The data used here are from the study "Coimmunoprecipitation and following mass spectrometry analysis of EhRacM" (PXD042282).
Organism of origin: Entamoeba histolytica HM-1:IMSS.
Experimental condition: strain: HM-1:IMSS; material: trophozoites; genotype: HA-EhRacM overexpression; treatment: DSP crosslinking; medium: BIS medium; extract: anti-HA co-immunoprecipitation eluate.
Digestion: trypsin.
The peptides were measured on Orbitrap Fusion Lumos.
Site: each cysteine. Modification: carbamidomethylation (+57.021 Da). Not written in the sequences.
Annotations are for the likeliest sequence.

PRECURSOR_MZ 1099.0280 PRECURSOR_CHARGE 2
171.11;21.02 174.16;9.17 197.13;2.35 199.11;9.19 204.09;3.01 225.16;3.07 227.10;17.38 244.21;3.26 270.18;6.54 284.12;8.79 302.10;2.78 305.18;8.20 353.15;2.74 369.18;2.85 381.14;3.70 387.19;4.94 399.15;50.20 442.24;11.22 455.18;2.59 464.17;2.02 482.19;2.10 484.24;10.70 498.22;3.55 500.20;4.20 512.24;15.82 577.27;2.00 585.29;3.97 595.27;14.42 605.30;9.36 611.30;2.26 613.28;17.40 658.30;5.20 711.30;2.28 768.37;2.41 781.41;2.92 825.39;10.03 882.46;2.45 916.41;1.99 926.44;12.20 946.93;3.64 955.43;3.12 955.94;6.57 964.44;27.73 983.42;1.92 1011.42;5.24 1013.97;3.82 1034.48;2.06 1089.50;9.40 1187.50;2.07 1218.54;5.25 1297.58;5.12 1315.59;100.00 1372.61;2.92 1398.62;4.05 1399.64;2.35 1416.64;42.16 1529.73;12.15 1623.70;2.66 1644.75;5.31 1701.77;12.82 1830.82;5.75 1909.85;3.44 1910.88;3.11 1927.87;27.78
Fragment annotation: [(171.11, "b2"), (197.13, "int(VP)"), (199.11, "int(TP)"), (227.10, "int(PE)"), (270.18, "b3"), (284.12, "int(PEG)"), (302.10, "int(EGD)"), (305.18, "y3"), (387.19, "int(GDIT)"), (399.15, "int(PEGD)"), (442.24, "y4"), (512.24, "int(PEGDI)"), (605.30, "y5"), (613.28, "int(PEGDIT)"), (658.30, "y11++"), (711.30, "int(PEYTGY)"), (768.37, "y6"), (781.41, "b8"), (825.39, "y7"), (882.46, "b9"), (926.44, "y8"), (946.93, "b17++"), (955.43, "y17-H2O++"), (955.94, "y17-H2O++ 13C"), (964.44, "y17++"), (1013.97, "y18++"), (1089.50, "y9"), (1218.54, "y10"), (1297.58, "y11-H2O"), (1315.59, "y11"), (1416.64, "y12"), (1529.73, "y13"), (1644.75, "y14"), (1701.77, "y15"), (1830.82, "y16"), (1909.85, "y17-H2O"), (1927.87, "y17")]
First choice: GIVPEGDITPEYTGYYHSAK
Posterior probability: 99%
PTMs: none; Molecular formula: C100H145N23O33; Calculated mass: 2196.0375 Da; Mass error: +1.8 ppm; Share of listed intensity explained: 83%; Bond coverage: 16 of 19; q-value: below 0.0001; Protein's organism: Entamoeba histolytica; Observed mass: 2196.041 Da